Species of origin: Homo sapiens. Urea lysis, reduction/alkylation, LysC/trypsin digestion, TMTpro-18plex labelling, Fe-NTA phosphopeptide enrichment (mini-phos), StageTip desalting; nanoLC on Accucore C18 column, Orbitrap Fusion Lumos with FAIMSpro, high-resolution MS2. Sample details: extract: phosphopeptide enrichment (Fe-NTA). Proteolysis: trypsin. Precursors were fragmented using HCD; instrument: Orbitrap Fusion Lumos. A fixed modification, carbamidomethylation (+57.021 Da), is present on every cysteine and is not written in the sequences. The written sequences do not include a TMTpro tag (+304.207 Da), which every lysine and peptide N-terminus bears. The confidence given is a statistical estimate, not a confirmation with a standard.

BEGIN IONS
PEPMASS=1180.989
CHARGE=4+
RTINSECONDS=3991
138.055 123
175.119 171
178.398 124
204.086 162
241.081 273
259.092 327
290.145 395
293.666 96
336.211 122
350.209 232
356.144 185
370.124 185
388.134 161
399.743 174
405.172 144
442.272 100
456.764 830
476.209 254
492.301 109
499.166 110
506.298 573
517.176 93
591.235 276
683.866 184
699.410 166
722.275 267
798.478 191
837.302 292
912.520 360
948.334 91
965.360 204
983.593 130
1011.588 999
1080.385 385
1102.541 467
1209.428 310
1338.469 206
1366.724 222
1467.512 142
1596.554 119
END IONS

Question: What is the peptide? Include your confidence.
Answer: HSGLVNVPEEPIEEEEEEEEEEEEEEEEDQDMDADDR 0.99

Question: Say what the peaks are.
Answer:
| m/z | ion |
|---|---|
| 175.119 | y(1) |
| 290.145 | y(2) |
| 405.172 | y(3) |
| 476.209 | y(4) |
| 591.235 | y(5) |
| 722.275 | y(6) |
| 837.302 | y(7) |
| 965.360 | y(8) |
| 1080.385 | y(9) |
| 1209.428 | y(10) |
| 1338.469 | y(11) |
| 1467.512 | y(12) |
| 1596.554 | y(13) |
| 442.272 | b(1) |
| 293.666 | b(3)^2 |
| 699.410 | b(4) |
| 350.209 | b(4)^2 |
| 798.478 | b(5) |
| 399.743 | b(5)^2 |
| 912.520 | b(6) |
| 456.764 | b(6)^2 |
| 1011.588 | b(7) |
| 506.298 | b(7)^2 |
| 1366.724 | b(10) |
| 683.866 | b(10)^2 |
| 948.334 | y(8)-NH3 |
| 1102.541 | b(17)-H2O^2 |
| 983.593 | a(7) |
| 241.081 | internal EE-H2O |
| 259.092 | internal EE |
| 356.144 | internal PEE |
| 370.124 | internal EEE-H2O |
| 388.134 | internal EEE |
| 517.176 | internal EEEE |

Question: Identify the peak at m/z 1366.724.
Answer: The signal at m/z 1366.724 is annotated b(10): the first 10 residues (HSGLVNVPEE), charge 1+.

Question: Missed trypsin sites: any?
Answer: Zero missed sites.

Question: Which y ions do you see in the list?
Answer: y1, y2, y3, y4, y5, y6, y7, y8, y9, y10, y11, y12 and y13.

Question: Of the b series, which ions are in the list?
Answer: b1, b3, b4, b5, b6, b7 and b10.